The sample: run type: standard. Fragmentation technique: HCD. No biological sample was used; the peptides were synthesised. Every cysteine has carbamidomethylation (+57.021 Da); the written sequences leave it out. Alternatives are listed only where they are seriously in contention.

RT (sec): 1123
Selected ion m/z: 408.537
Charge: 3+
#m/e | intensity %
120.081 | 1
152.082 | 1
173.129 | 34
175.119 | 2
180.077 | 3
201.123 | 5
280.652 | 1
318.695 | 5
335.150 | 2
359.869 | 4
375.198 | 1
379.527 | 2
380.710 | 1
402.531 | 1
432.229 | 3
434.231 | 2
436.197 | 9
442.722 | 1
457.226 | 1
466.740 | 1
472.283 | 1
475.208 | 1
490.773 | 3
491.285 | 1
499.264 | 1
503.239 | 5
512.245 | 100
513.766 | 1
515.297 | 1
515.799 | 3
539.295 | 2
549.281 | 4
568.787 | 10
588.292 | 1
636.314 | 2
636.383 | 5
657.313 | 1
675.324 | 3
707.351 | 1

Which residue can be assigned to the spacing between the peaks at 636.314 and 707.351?
Spacing 71.037 -> alanine (A), residue mass 71.037.

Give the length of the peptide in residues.
It contains 10 residues.

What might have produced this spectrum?
SLCRASLTCR
Match probability: 99%
Alternatives: none in contention

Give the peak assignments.
y(1)+ = 175.119; y(2)+ = 335.150; y(3)+ = 436.197; y(4)+ = 549.281; y(5)+ = 636.314; y(6)+ = 707.351; y(7)++ = 432.229; y(8)++ = 512.245; y(9)++ = 568.787; y(9)+++ = 379.527; b(2)+ = 201.123; b(5)+ = 588.292; b(6)+ = 675.324; y(8)-H2O++ = 503.239; b(6)-H2O+ = 657.313; a(2)+ = 173.129; parent-H2O+++ = 402.531; int. CRAS = 475.208